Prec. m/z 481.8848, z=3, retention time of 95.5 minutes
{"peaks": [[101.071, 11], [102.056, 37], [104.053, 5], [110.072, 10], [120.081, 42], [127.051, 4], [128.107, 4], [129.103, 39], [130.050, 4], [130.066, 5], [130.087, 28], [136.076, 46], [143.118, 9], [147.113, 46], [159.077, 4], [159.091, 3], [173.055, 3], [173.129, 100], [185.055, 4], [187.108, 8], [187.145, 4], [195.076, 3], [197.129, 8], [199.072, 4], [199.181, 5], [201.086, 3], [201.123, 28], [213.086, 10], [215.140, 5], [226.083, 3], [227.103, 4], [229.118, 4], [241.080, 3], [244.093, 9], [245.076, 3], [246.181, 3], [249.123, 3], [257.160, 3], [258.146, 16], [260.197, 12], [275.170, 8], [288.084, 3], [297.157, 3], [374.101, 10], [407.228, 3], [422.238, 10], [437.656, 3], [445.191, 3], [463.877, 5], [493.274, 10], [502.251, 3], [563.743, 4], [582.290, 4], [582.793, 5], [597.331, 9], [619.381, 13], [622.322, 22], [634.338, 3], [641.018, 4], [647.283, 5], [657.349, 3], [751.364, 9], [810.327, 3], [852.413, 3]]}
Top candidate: SIEDM[Oxidation]TEEAFQK - 99%
Modifications: oxidation on M5
Theoretical neutral mass: 1442.6235 Da
Matched intensity: 61%
Bond coverage: 9 of 11
Species: Homo sapiens
Peaks accounted for:
147.113 y1
275.170 y2
422.238 y3
493.274 y4
622.322 y5
751.364 y6
852.413 y7
201.123 b2
445.191 b4
129.103 y1-H2O
130.087 y1-NH3
257.160 y2-H2O
258.146 y2-NH3
173.129 a2
201.086 int. EA
245.076 int. ED
101.071 Imm-Q
102.056 Imm-E
104.053 Imm-M
120.081 Imm-F

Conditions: The sample derives from Homo sapiens. Sample details: material: colorectal tissue, microdissected cells (FFPE); clinical group: adenoma. The digesting enzyme was trypsin. Method used for fragmentation: HCD.